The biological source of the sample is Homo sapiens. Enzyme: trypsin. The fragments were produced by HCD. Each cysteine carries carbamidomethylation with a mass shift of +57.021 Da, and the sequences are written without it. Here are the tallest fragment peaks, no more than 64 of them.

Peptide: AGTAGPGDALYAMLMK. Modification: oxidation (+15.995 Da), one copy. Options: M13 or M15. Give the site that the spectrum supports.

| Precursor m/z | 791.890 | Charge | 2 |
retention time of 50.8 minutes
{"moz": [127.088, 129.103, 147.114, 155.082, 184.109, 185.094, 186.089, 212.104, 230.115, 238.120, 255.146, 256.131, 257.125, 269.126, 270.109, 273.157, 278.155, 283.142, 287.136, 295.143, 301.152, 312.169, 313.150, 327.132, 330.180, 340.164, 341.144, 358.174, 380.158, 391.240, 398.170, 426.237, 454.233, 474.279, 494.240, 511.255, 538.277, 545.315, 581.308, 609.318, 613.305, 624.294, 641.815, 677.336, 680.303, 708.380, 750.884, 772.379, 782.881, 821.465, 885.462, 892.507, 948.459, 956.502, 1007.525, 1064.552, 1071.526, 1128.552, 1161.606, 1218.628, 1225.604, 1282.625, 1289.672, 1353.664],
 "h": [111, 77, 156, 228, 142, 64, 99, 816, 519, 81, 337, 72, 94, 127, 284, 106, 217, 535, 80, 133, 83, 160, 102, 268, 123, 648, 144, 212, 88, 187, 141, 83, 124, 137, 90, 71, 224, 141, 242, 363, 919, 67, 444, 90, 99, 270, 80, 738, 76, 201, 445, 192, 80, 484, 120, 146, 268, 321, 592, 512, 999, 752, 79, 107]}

The modification is located at M13, i.e. AGTAGPGDALYAM(+15.99)LMK. On the basis of y2+ at 278.155 and y3+ at 391.240, the site that fits is M13, not M15.

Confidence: 99%
Fragment annotation:
mz,ion
127.088,internal-GP-CO
129.103,y1-H2O+
147.114,y1+
155.082,internal-GP
212.104,b3-H2O+
230.115,b3+
270.109,internal-PGD
273.157,a4+
278.155,y2+
283.142,b4-H2O+
287.136,internal-GTAG
301.152,b4+
327.132,internal-GPGD
330.180,a5+
340.164,b5-H2O+
358.174,b5+
391.240,y3+
454.233,internal-PGDAL
474.279,y4-CH4SO+
494.240,b7-H2O+
538.277,y4+
545.315,y5-CH4SO+
581.308,y11-CH4SO++
609.318,y5+
613.305,y11++
641.815,y12++
677.336,y13++
680.303,b9-H2O+
708.380,y6-CH4SO+
772.379,y6+
782.881,parent-H2O++
821.465,y7-CH4SO+
885.462,y7+
892.507,y8-CH4SO+
956.502,y8+
1007.525,y9-CH4SO+
1064.552,y10-CH4SO+
1071.526,y9+
1128.552,y10+
1161.606,y11-CH4SO+
1218.628,y12-CH4SO+
1225.604,y11+
1282.625,y12+
1289.672,y13-CH4SO+
1353.664,y13+